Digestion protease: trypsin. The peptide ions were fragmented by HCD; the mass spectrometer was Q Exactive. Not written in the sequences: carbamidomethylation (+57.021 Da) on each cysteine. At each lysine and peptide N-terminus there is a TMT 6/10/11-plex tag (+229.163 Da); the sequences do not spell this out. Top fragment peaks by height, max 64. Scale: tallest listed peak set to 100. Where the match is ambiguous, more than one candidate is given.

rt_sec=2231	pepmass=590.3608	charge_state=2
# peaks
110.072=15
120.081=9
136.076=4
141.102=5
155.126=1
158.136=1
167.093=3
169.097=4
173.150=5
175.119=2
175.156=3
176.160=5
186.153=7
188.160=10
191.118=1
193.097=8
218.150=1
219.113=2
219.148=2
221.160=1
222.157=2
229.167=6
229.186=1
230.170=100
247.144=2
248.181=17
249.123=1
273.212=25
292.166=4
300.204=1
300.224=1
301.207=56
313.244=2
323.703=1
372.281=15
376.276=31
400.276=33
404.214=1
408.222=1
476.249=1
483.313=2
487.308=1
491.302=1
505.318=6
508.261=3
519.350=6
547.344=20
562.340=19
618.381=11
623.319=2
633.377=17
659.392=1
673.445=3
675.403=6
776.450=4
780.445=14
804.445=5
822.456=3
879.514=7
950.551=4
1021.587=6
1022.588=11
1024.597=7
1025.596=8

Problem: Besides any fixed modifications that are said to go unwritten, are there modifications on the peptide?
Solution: Nope.

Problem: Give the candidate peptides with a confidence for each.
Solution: AVFAGEK
Confidence: confident, 99%

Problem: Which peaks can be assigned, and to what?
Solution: y1 = 376.28, y2 = 505.32, y3 = 562.34, y4 = 633.38, y5 = 780.45, y6 = 879.51, b1 = 301.21, b2 = 400.28, b3 = 547.34, b4 = 618.38, b5 = 675.40, b6 = 804.45, y2-H2O = 487.31, a1 = 273.21, a2 = 372.28, a3 = 519.35, a6 = 776.45, int. FA-CO = 191.12, int. FA = 219.11, int. VF-CO = 219.15, int. VF = 247.14, immonium F = 120.08, whole tag = 230.17

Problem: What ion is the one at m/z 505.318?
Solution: The annotation at m/z 505.318 is y2, which stands for the last 2 residues (EK), charge 1+.

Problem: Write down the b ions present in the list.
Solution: b1, b2, b3, b4, b5 and b6.

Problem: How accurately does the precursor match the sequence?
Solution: Error +0.5 ppm vs. calculated m/z 590.3605.